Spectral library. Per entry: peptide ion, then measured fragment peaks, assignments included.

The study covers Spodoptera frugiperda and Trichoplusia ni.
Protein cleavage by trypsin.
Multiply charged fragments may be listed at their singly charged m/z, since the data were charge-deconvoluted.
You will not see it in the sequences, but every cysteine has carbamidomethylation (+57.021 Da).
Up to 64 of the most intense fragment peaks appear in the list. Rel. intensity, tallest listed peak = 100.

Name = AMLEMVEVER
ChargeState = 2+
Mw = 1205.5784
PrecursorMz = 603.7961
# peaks
{110.072, 10%}
{120.081, 33%}
{127.087, 97%}
{129.103, 9%}
{130.087, 6%}
{131.118, 4%}
{136.076, 22%}
{147.113, 9%}
{155.082, 3%}
{157.134, 7%}
{158.092, 6%} "y1-17"
{165.103, 4%}
{169.134, 3%}
{172.116, 3%}
{175.090, 94%} "a2"
{175.119, 51%} "y1"
{183.113, 4%}
{185.129, 6%}
{185.165, 4%}
{186.059, 3%}
{186.087, 4%}
{192.102, 4%}
{197.129, 6%}
{201.087, 3%}
{201.123, 7%} "internal VE-28"
{203.085, 83%} "b2"
{203.119, 6%} "internal MV-28"
{215.139, 28%} "internal LE-28"
{217.137, 15%} "internal ML-28"
{229.118, 12%} "internal VE"
{231.116, 5%} "internal MV"
{243.134, 39%} "internal LE"
{245.132, 6%} "internal ML"
{246.127, 5%}
{261.091, 5%} "internal EM"
{269.124, 5%}
{271.149, 4%}
{287.135, 7%} "y2-17"
{304.161, 9%} "y2"
{316.169, 14%} "b3"
{332.127, 3%}
{342.148, 3%} "internal EMV-18"
{343.235, 5%}
{344.164, 7%}
{360.159, 10%} "internal EMV"
{374.175, 13%} "internal MLE"
{386.204, 6%} "y3-17"
{389.147, 3%}
{403.230, 25%} "y3"
{407.232, 3%}
{445.208, 5%} "b4"
{489.201, 4%} "internal EMVE"
{514.263, 4%} "y4-18"
{515.250, 3%} "y4-17"
{532.273, 35%} "y4"
{539.356, 8%}
{545.299, 3%}
{631.341, 50%} "y5"
{681.276, 4%}
{762.381, 100%} "y6"
{873.412, 16%} "y7-18"
{891.424, 90%} "y7"
{940.467, 3%}
{1004.508, 73%} "y8"
Reliability: 99%

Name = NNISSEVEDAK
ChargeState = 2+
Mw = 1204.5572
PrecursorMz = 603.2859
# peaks
{110.072, 23%}
{120.081, 8%}
{129.102, 41%} "y1-18"
{130.086, 20%} "y1-17"
{136.040, 10%}
{136.076, 26%}
{143.082, 10%}
{147.113, 42%} "y1"
{154.050, 24%}
{156.077, 6%}
{159.092, 23%}
{167.045, 7%}
{170.060, 25%}
{171.076, 11%}
{175.119, 16%}
{183.056, 15%}
{183.113, 5%}
{183.149, 6%}
{184.072, 36%}
{187.108, 8%}
{195.040, 16%}
{200.037, 5%}
{200.139, 15%} "y2-18"
{201.099, 13%} "a2"
{201.124, 11%} "y2-17"
{204.113, 5%}
{212.067, 43%} "b2-17"
{217.082, 6%} "internal SE"
{218.150, 34%} "y2"
{229.094, 100%} "b2"
{229.118, 19%} "internal EV"
{234.145, 8%}
{235.074, 9%}
{258.145, 7%}
{276.154, 9%}
{280.129, 9%}
{286.104, 8%} "internal SSE-18"
{297.156, 8%}
{304.115, 12%} "internal SSE"
{308.123, 7%}
{325.151, 12%} "b3-17"
{333.177, 25%} "y3"
{342.177, 16%} "b3"
{343.141, 6%}
{344.146, 8%} "internal VED"
{357.249, 21%}
{375.226, 10%}
{403.182, 8%} "internal SSEV"
{412.181, 6%} "b4-17"
{444.208, 9%} "y4-18"
{462.219, 19%} "y4"
{561.289, 19%} "y5"
{576.317, 10%}
{690.330, 8%} "y6"
{777.364, 25%} "y7"
{781.400, 5%}
{864.393, 65%} "y8"
{874.466, 7%}
{891.432, 9%}
{969.471, 5%}
{970.475, 8%}
{977.478, 17%} "y9"
{1002.468, 5%}
{1206.673, 17%}
Reliability: 99%

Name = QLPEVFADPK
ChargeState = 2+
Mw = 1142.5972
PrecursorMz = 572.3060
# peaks
{110.072, 5%}
{116.071, 1%}
{120.081, 9%} "immonium F"
{129.066, 11%}
{129.102, 18%} "y1-18"
{130.086, 5%} "y1-17"
{136.076, 3%}
{141.066, 7%}
{143.118, 1%}
{147.113, 15%} "y1"
{152.107, 3%}
{169.134, 10%}
{175.119, 3%}
{196.145, 30%}
{197.129, 47%}
{199.108, 12%} "internal PE-28"
{201.123, 2%} "internal EV-28"
{209.128, 2%}
{213.086, 1%} "internal DP"
{214.155, 63%} "a2"
{219.150, 3%} "internal VF-28"
{224.139, 14%} "b2-18"
{225.123, 4%} "b2-17"
{226.155, 15%} "y2-18"
{227.103, 46%} "internal PE"
{227.139, 2%} "y2-17"
{229.119, 2%} "internal EV"
{237.123, 2%}
{242.150, 9%} "b2"
{244.166, 100%} "y2"
{247.144, 5%} "internal VF"
{298.176, 5%}
{318.181, 2%} "internal VFA"
{322.176, 2%} "b3-17"
{326.171, 35%} "internal PEV"
{331.169, 5%}
{334.139, 6%} "internal FAD"
{342.129, 2%}
{345.166, 3%}
{359.193, 4%} "y3"
{401.708, 1%}
{430.230, 4%} "y4"
{433.208, 8%} "internal VFAD"
{441.197, 2%}
{445.250, 5%}
{450.235, 2%} "b4-18"
{451.219, 2%} "b4-17"
{473.240, 7%} "internal PEVF"
{493.204, 2%}
{512.235, 2%}
{516.284, 4%}
{544.280, 4%} "internal PEVFA"
{560.234, 3%}
{562.249, 1%}
{577.298, 10%} "y5"
{641.294, 3%}
{659.303, 42%} "internal PEVFAD"
{676.367, 9%} "y6"
{689.324, 2%}
{802.405, 2%}
{805.407, 5%} "y7"
{818.453, 2%}
{882.436, 6%} "b8-18"
{902.461, 27%} "y8"
Reliability: 99%

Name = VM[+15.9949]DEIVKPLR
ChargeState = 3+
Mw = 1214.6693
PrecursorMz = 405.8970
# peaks
{110.071, 88%}
{120.081, 78%}
{125.071, 18%}
{129.102, 100%}
{130.086, 44%}
{136.076, 75%}
{141.102, 14%}
{143.118, 26%}
{147.113, 59%}
{157.061, 25%}
{158.092, 14%} "y1-17"
{166.086, 34%}
{167.080, 14%}
{169.097, 21%}
{169.133, 21%}
{174.055, 14%}
{175.071, 16%}
{175.119, 88%} "y1"
{185.092, 98%}
{185.165, 83%}
{187.144, 15%}
{195.088, 15%}
{197.128, 18%}
{202.050, 14%}
{203.067, 21%}
{213.087, 17%}
{213.159, 15%}
{218.150, 13%}
{223.108, 23%}
{231.125, 14%}
{263.069, 17%}
{268.165, 43%}
{288.203, 58%} "y2"
{318.177, 19%}
{331.234, 12%}
{353.254, 13%}
{381.250, 18%}
{385.256, 61%} "y3"
{392.111, 15%}
{393.224, 13%}
{396.225, 12%}
{402.271, 19%}
{409.218, 26%}
{431.261, 20%}
{446.234, 17%}
{494.272, 26%}
{502.296, 29%}
{513.352, 29%} "y4"
{533.282, 32%}
{538.261, 15%}
{552.293, 22%}
{597.282, 12%}
{598.393, 49%}
{599.342, 43%}
{599.349, 59%}
{609.298, 28%}
{612.418, 38%} "y5"
{613.320, 20%}
{631.330, 45%}
{634.331, 23%}
{695.450, 12%}
{698.326, 14%}
{725.501, 21%} "y6"
{794.393, 18%}
Reliability: 99%

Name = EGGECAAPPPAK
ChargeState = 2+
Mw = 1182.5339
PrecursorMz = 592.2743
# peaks
{110.072, 13%}
{115.087, 2%}
{126.055, 6%}
{129.066, 3%}
{129.102, 19%} "y1-18"
{130.050, 3%}
{130.086, 8%} "y1-17"
{133.043, 11%} "immonium C(cam)"
{136.076, 4%}
{141.066, 5%}
{141.102, 8%} "internal AP-28"
{147.113, 13%} "y1"
{159.076, 5%} "a2"
{167.118, 3%} "internal PP-28"
{169.061, 11%} "b2-18"
{169.097, 9%} "internal AP"
{170.045, 5%}
{175.119, 6%}
{186.087, 4%}
{187.071, 31%} "b2"
{187.107, 3%}
{195.113, 8%} "internal PP"
{198.087, 8%}
{203.103, 2%}
{204.081, 3%} "internal CA-28"
{212.103, 2%}
{218.150, 6%} "y2"
{226.082, 3%} "b3-18"
{227.102, 2%}
{231.097, 2%}
{232.075, 6%} "internal CA"
{240.134, 5%} "internal AAP"
{244.093, 8%} "b3"
{256.093, 3%}
{266.150, 4%} "internal APP"
{284.160, 8%}
{290.081, 5%} "internal EC"
{303.112, 7%} "internal CAA"
{315.203, 27%} "y3"
{327.129, 5%}
{343.107, 4%}
{347.102, 7%} "internal GEC"
{354.139, 5%}
{355.124, 16%} "b4-18"
{363.203, 7%} "internal APPP"
{372.151, 5%}
{373.207, 3%}
{381.213, 7%}
{394.244, 6%} "y4-18"
{406.135, 5%}
{412.256, 60%} "y4"
{424.146, 9%}
{477.172, 3%}
{491.299, 7%}
{495.183, 8%}
{497.142, 2%}
{509.308, 100%} "y5"
{515.154, 7%} "b5-18"
{580.346, 20%} "y6"
{586.190, 3%} "b6-18"
{651.384, 10%} "y7"
{811.411, 13%} "y8"
{862.392, 2%}
{1183.605, 10%}
Reliability: 99%